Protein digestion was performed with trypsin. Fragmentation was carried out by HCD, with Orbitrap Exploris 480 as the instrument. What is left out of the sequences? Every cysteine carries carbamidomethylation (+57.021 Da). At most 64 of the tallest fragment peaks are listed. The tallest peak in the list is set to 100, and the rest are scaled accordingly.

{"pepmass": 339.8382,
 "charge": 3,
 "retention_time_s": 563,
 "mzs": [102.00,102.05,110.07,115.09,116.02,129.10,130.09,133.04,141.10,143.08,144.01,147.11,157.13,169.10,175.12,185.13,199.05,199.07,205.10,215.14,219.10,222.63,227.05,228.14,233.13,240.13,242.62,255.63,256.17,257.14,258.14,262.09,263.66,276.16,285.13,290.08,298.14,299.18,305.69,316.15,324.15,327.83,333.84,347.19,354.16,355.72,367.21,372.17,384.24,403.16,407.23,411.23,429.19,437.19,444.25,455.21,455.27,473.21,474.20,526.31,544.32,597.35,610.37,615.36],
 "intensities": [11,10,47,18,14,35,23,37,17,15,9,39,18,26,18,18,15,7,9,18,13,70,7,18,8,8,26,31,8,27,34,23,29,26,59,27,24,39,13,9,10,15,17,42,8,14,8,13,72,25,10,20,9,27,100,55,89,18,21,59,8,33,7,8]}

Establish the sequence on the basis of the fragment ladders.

Neutral mass 1016.493 Da (precursor m/z 339.8382, 3+).

y series (read from the C-terminus; start 19.018, water plus a proton):
y1 147.11: +128.09 = K
y2 276.16: +129.05 = E
y3 347.19: +71.03 = A
y4 444.25: +97.06 = P
Spacing between the final y ion and MH+: 573.25 = a gap, not read here

The b ladder begins at 1.007 (a proton) and is read from the N-terminus:
b2 285.13: +284.12 = maybe F + H; order not shown
b3 372.17: +87.04 = S
b4 473.21: +101.04 = T

Between the cleavages of b 473.21 and y 444.25, by the precursor mass: 101.05 = T

Combined: <gap 284.12>STTPAEK. These steps give only the mass of each gap.

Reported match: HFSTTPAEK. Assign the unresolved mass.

284.12 = HF (calculated 284.127)
Total: 1016.493 Da calculated, 1016.493 Da from the precursor.

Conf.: near certain, 99%
Annotated peaks:
  147.11 y1 +K
  276.16 y2 +E
  347.19 y3 +A
  444.25 y4 +P
  222.63 y4(2+)
  285.13 b2 +HF
  372.17 b3 +S
  473.21 b4 +T
  129.10 y1-H2O
  130.09 y1-NH3
  258.14 y2-H2O
  354.16 b3-H2O
  455.21 b4-H2O
  257.14 a2
  333.84 prec-H2O(3+)
  298.14 int(PAE)
  102.05 Imm-E
  110.07 Imm-H